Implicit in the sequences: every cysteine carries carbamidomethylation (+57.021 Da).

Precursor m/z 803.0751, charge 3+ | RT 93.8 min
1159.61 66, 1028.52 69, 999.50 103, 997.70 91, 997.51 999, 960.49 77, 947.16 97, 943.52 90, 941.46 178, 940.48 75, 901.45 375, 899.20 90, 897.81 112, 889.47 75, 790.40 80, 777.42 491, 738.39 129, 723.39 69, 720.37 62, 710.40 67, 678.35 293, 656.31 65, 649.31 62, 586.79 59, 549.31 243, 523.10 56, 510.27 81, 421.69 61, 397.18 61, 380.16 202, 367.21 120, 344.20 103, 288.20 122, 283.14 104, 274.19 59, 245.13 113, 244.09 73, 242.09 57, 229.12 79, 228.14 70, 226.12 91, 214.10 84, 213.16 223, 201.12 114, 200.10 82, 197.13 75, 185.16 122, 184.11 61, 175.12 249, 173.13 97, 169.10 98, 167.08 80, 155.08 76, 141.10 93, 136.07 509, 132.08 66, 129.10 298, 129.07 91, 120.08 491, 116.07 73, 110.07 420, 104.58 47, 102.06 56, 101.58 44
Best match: SIGHPFVYPANNLGYVENFLR - 99%
Formula: C113H163N29O30
Mass error: -3.6 ppm
Bonds covered: 11 of 20
Identified fragments: y1+ 175.12, y2+ 288.20, y4+ 549.31, y5+ 678.35, y6+ 777.42, y7+ 940.48, y8+ 997.51, b2+ 201.12, b7+ 738.39, b8+ 901.45, b12++ 649.31, b7-H2O+ 720.37, a2+ 173.13, int. PA-CO 141.10, int. PA 169.10, int. VE 229.12, int. EN 244.09, int. PF 245.13, int. PAN 283.14, int. PFV 344.20, int. PANN 397.18, int. PANNL 510.27, imm. E 102.06, imm. H 110.07, imm. F 120.08, imm. Y 136.07

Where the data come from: Source species: Streptomyces coelicolor A3(2). The sample: strain: A3(2); material: 70S ribosome fraction; genotype: wild type; treatment: untreated. Proteins were digested with trypsin. Mass spectrometer Q Exactive, fragmentation HCD.